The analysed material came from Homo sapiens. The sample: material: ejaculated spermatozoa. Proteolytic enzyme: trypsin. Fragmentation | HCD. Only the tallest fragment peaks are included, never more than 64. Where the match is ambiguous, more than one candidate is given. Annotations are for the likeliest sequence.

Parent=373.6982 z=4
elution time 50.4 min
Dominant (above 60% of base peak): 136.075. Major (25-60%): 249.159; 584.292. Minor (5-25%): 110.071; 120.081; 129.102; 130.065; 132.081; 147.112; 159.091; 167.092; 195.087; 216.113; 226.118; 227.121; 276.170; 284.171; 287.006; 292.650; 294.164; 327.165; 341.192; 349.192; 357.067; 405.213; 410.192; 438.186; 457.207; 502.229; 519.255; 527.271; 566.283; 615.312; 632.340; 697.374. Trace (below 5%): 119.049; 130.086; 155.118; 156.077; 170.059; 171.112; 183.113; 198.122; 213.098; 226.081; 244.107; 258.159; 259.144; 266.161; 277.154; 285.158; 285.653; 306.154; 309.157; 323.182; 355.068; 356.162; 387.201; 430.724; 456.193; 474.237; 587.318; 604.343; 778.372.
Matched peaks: 110.071 imm. H, 120.081 imm. F, 129.102 y1-H2O, 130.086 y1-NH3, 136.075 imm. Y, 147.112 y1, 159.091 imm. W, 167.092 internal GH-CO, 171.112 internal IG, 195.087 internal GH, 216.113 internal GW-CO, 244.107 internal GW, 249.159 internal IY-CO, 258.159 b2-H2O, 259.144 b2-NH3, 266.161 y2-H2O, 276.170 b2, 277.154 internal IY, 284.171 y2, 292.650 y5++, 323.182 y3-H2O, 341.192 y3, 349.192 y6++, 387.201 b3-H2O, 405.213 b3, 430.724 y7++, 438.186 internal GWGH, 502.229 b4-NH3, 519.255 b4, 527.271 y4, 584.292 y5, 604.343 a5, 615.312 b5-NH3, 632.340 b5, 697.374 y6, 778.372 b6-NH3
Rank 1: KFENIYIGWGHK
How sure: 0.99
Elemental formula: C72H102N18O17; Theoretical neutral mass: 1490.7670 Da; Precursor mass error: -2.2 ppm; Explained intensity: 76%; Protein match: Radial spoke head protein 6 homolog A (RSPH6A, Q9H0K4); Taxon: Homo sapiens; Measured neutral mass: 1490.764 Da